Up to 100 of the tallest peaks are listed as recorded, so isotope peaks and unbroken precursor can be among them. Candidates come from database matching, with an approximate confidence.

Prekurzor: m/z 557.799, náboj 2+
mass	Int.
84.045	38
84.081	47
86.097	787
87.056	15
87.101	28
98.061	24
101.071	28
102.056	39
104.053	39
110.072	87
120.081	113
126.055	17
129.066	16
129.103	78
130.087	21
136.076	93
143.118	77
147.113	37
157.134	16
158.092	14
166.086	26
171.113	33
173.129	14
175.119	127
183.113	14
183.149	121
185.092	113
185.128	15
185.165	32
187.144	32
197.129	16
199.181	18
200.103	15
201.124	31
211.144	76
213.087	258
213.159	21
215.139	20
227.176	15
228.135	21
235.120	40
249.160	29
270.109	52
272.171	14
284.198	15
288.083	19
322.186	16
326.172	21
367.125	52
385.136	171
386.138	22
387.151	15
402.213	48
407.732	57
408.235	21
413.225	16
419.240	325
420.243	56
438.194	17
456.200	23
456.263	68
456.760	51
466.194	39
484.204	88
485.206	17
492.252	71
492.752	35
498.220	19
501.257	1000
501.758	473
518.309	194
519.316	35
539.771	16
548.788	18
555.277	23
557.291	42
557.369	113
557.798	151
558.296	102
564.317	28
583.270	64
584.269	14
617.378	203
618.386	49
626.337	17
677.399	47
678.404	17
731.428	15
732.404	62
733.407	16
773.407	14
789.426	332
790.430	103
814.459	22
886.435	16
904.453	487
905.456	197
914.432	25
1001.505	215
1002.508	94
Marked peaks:
  175.119 y1
  322.186 y2
  419.240 y3
  518.309 y4
  617.378 y5
  732.404 y6
  789.426 y7
  904.453 y8
  1001.505 y9
  501.257 y9^2
  211.144 b2
  326.172 b3
  498.220 b5
  158.092 y1-NH3
  402.213 y3-NH3
  886.435 y8-H2O
  492.252 y9-H2O^2
  183.149 a2
  548.788 parent-H2O^2
  557.798 parent^2
  185.092 int PD-CO
  197.129 int VP
  213.087 int PD
  270.109 int PDG
  288.083 int DGD
  385.136 int PDGD
  387.151 int DGDV
  484.204 int PDGDV
  583.270 int PDGDVV
  86.097 imm. L/I
  120.081 imm. F
  87.101 imm. L/I isotope
  386.138 int PDGD isotope
  420.243 y3 isotope
  485.206 int PDGDV isotope
  492.752 y9-H2O^2 isotope
  501.758 y9^2 isotope
  519.316 y4 isotope
  558.296 parent^2 isotope
  584.269 int PDGDVV isotope
  618.386 y5 isotope
  733.407 y6 isotope
  790.430 y7 isotope
  905.456 y8 isotope
  1002.508 y9 isotope
Best candidate: IPDGDVVPFR
Probability correct: 0.99
Modified residues: none; Calculated mass: 1113.5819 Da; Cleavages seen: 9 of 9; Protein match: Na(+)-translocating NADH-quinone reductase subunit F (nqrF, A0A6L9JTP9); Position in protein: 154-163; Organism: Photorhabdus laumondii; Neutral mass: 1113.583 Da; Stretches of unproven order: none

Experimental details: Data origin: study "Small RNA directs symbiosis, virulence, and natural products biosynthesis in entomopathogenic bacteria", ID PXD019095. The sample under study is from Photorhabdus laumondii. Protease for the digest: trypsin. These spectra were measured on Q Exactive.